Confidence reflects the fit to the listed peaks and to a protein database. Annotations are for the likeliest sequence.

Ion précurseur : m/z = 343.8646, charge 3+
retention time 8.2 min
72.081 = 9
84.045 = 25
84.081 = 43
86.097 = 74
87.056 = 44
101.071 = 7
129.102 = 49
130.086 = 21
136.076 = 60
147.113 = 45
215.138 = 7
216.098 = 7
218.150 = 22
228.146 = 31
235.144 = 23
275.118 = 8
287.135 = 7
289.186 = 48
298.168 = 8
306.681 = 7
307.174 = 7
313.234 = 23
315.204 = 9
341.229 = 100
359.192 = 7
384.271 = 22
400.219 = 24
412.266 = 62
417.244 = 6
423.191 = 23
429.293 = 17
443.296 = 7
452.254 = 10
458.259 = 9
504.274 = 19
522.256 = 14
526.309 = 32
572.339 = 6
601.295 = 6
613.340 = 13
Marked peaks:
147.11 y1
218.15 y2
289.19 y3
417.24 y4
504.27 y5
228.15 b2
341.23 b3
412.27 b4
526.31 b5
613.34 b6
307.17 b6²⁺
129.10 y1-H2O
130.09 y1-NH3
400.22 y4-NH3
601.30 y6-NH3
298.17 b6-H2O²⁺
313.23 a3
384.27 a4
216.10 internal SQ
287.14 internal SQA
84.05 imm Q-NH3
84.08 imm K-NH3
86.10 imm L/I
87.06 imm N
101.07 imm Q
Peptide: RALANSQAAK
How sure: 99%
Formula: C42H76N16O14
Calculated monoisotopic mass: 1028.5727 Da
Error: -0.7 ppm
Explained intensity: 78%
Cleavages seen: 8 of 9
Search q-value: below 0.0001
Protein match: Fructose-bisphosphate aldolase B (ALDOB, Q3T0S5)
Position in protein: 331-340
Species: Bos taurus
Measured neutral mass: 1028.572 Da

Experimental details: This sample is of Bos taurus origin. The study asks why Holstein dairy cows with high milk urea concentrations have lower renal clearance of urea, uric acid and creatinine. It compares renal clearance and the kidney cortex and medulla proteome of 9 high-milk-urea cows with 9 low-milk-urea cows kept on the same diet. Sample details: strain: German Holstein; material: kidney cortex and medulla; medium: total mixed ration, 15% crude protein. Proteolytic enzyme: trypsin. Source instrument: Q Exactive HF.